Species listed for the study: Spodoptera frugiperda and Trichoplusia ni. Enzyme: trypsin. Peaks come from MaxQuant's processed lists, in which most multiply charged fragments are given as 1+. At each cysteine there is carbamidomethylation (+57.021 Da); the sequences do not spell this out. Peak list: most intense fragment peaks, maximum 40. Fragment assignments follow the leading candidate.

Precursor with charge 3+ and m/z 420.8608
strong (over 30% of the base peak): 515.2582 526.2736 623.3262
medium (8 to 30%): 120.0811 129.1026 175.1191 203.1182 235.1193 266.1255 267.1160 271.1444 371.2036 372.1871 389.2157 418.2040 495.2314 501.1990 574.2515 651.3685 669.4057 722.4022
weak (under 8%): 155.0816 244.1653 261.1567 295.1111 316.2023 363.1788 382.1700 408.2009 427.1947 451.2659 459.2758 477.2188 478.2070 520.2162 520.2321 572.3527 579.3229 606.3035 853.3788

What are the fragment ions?
y(2) (261.1567), y(3) (389.2157), y(4) (526.2736), y(5) (623.3262), y(7) (853.3788), y(7)++ (427.1947), b(2) (295.1111), b(3) (408.2009), y(1)-H2O (129.1026), y(3)-H2O (371.2036), y(3)-NH3 (372.1871), y(5)-NH3 (606.3035), b(5)-CH4SO (574.2515), a(2) (267.1160), PH internal (235.1193), HQ internal (266.1255), PHQ internal (363.1788), PHQN internal (477.2188), DPHQ internal (478.2070), imm F (120.0811)

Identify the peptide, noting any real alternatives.
- M[Oxidation]FLDDPHQNK [secure, 99%]